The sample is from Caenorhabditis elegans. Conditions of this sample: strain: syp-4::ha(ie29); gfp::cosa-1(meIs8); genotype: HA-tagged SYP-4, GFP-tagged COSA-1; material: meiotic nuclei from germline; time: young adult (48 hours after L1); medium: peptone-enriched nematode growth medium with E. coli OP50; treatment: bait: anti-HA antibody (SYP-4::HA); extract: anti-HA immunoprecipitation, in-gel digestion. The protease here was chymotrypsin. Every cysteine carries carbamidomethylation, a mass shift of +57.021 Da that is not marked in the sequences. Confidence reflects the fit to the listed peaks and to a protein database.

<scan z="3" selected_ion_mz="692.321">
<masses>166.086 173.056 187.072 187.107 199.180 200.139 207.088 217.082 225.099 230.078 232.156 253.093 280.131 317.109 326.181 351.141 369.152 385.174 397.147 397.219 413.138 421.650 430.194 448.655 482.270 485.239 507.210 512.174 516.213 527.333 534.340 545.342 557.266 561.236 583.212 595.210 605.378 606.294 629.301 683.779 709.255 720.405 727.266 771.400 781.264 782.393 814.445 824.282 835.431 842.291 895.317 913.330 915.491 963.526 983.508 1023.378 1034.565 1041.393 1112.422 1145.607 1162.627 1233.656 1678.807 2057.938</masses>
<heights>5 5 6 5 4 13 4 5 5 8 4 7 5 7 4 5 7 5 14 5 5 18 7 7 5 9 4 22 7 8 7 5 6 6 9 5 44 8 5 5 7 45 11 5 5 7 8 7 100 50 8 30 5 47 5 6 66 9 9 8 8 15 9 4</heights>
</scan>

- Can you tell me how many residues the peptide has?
  19 residues.

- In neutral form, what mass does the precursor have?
  2073.941 Da, the result of (m/z minus 1.00728) times 3.

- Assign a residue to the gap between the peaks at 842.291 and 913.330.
  The residue matching the gap of 71.039 is alanine (A), residue mass 71.037.

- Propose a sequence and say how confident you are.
  * DGSHDTNDAQAKDDAVRLF - confident

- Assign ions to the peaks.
  166.09 y1+ +F; 534.34 y4+ +VRL; 605.38 y5+ +A; 720.41 y6+ +D; 835.43 y7+ +D; 963.53 y8+ +K; 482.27 y8++; 1034.57 y9+ +A; 1162.63 y10+ +Q; 1233.66 y11+ +A; 782.39 y14++ +TND; 1678.81 y15+ +D; 173.06 b2+ +DG; 397.15 b4+ +SH; 512.17 b5+ +D; 727.27 b7+ +TN; 842.29 b8+ +D; 421.65 b8++; 913.33 b9+ +A; 1041.39 b10+ +Q; 1112.42 b11+ +A; 1145.61 y10-NH3+; 595.21 b6-H2O+; 709.26 b7-H2O+; 824.28 b8-H2O+; 413.14 b8-NH3++; 895.32 b9-H2O+; 448.66 b9-NH3++; 1023.38 b10-H2O+; 369.15 a4+; 187.07 int(DA); 200.14 int(AK); 207.09 int(SH-H2O); 217.08 int(DT); 225.10 int(SH); 230.08 int(ND); 253.09 int(HD); 430.19 int(AKDD)

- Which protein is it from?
  Annexin (nex-1, G5EEA8), residues 159 to 177.

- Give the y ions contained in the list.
  y1, y4, y5, y6, y7, y8, y9, y10, y11, y14 and y15.

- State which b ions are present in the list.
  b2, b4, b5, b7, b8, b9, b10 and b11.